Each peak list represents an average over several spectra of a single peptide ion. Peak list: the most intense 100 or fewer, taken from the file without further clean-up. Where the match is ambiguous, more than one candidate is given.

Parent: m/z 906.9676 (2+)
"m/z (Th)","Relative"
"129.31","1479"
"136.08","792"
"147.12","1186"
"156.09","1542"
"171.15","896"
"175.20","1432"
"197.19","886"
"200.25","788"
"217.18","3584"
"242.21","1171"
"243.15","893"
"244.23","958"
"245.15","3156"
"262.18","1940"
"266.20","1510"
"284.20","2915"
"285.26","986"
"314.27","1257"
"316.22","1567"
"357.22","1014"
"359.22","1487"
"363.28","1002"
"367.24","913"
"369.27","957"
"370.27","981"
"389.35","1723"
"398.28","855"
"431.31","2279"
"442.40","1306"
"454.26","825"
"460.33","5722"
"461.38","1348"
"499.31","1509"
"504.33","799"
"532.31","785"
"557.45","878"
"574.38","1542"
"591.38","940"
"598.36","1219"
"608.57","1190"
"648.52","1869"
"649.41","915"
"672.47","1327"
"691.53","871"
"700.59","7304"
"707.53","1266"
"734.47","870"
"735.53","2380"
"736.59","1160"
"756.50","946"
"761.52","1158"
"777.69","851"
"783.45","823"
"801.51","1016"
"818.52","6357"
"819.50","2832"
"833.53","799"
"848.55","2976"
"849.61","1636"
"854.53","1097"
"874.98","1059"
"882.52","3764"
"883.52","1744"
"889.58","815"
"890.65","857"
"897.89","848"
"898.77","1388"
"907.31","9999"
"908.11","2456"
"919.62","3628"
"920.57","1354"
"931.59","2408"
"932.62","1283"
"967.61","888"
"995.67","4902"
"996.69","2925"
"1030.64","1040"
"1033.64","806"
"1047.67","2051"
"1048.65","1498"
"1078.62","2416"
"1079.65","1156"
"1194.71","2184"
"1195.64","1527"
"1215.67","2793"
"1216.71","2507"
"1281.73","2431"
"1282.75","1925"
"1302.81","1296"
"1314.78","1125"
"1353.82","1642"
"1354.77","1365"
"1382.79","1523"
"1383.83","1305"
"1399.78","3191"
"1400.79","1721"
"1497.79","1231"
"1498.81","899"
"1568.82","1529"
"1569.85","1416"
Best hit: AGIQEVHFLPFNPTDK - 0.99
Mods: none
Chemical formula: C84H125N21O24
Monoisotopic mass: 1811.9206 Da
Fragment assignments: y1 +K 147.12 | y2 +D 262.18 | y3 +T 363.28 | y4 +P 460.33 | y5 +N 574.38 | y7 +PF 818.52 | y8 +L 931.59 | y9 +F 1078.62 | y10 +H 1215.67 | y10++ 608.57 | y11 +V 1314.78 | b3 +AGI 242.21 | b4 +Q 370.27 | b5 +E 499.31 | b6 +V 598.36 | b7 +H 735.53 | b8 +F 882.52 | b9 +L 995.67 | b12 +PFN 1353.82 | y2-H2O 244.23 | y2-NH3 245.15 | a7 707.53 | a8 854.53 | a9 967.61 | y4 isotope 461.38 | b7 isotope 736.59 | y7 isotope 819.50 | b8 isotope 883.52 | y8 isotope 932.62 | b9 isotope 996.69 | y9 isotope 1079.65 | y10 isotope 1216.71 | b12 isotope 1354.77

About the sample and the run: The sample comes from Zea mays. Frag. method: HCD. Expect fragment mass errors of up to 0.5 m/z.